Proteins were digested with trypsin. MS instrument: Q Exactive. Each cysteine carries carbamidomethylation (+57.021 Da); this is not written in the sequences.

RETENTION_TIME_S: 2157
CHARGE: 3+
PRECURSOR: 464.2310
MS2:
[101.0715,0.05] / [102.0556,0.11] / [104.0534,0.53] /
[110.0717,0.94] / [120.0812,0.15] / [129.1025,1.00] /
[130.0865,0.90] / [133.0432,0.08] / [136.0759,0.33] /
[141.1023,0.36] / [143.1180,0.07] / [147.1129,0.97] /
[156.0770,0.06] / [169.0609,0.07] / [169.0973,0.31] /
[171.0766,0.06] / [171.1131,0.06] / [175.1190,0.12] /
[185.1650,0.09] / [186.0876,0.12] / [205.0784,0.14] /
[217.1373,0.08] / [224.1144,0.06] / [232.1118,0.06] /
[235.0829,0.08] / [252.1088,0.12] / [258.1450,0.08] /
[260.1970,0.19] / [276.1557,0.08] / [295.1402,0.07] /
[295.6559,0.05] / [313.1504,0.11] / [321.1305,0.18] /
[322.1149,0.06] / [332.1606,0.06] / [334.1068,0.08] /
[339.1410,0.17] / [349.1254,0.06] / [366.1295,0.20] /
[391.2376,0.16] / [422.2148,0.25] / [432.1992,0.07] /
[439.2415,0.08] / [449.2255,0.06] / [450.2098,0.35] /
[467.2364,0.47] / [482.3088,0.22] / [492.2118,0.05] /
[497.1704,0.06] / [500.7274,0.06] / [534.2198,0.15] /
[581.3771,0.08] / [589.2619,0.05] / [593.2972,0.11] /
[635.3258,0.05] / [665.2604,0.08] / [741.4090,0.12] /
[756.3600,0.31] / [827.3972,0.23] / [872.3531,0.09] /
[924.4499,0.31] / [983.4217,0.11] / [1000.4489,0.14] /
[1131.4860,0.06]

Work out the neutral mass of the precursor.
1389.671 Da; that is (m/z − 1.00728) times 3.

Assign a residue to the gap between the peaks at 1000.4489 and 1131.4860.
The step is 131.0371; methionine (M) has residue mass 131.0405 and matches it.

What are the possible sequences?
KSNHPAYSDMIK - almost certain, 99%

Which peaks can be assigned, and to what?
129.1025 = y1-H2O, 147.1129 = y1, 110.0717 = imm. H, 130.0865 = y1-NH3, 104.0534 = imm. M, 467.2364 = b4, 141.1023 = PA-CO internal, 450.2098 = b4-NH3, 136.0759 = imm. Y, 169.0973 = PA internal, 924.4499 = y8, 756.3600 = y6, 827.3972 = y7, 366.1295 = YSD internal, 260.1970 = y2, 321.1305 = SNH-H2O internal, 339.1410 = SNH internal, 391.2376 = y3, 534.2198 = PAYSD internal, 1000.4489 = b9, 252.1088 = NH internal, 593.2972 = y5, 313.1504 = b3-NH3, 983.4217 = b9-NH3, 334.1068 = SDM internal, 665.2604 = PAYSDM internal, 439.2415 = a4, 500.7274 = b9++, 332.1606 = PAY internal, 224.1144 = NH-CO internal, 1131.4860 = b10, 497.1704 = YSDM internal, 449.2255 = b4-H2O, 635.3258 = b6, 492.2118 = b9-NH3++

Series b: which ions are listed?
b4, b6, b9 and b10.

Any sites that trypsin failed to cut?
Yes, 1: after K1.

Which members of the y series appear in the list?
y1, y2, y3, y5, y6, y7 and y8.

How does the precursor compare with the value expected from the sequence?
+0.1 ppm, based on a calculated m/z of 464.2310.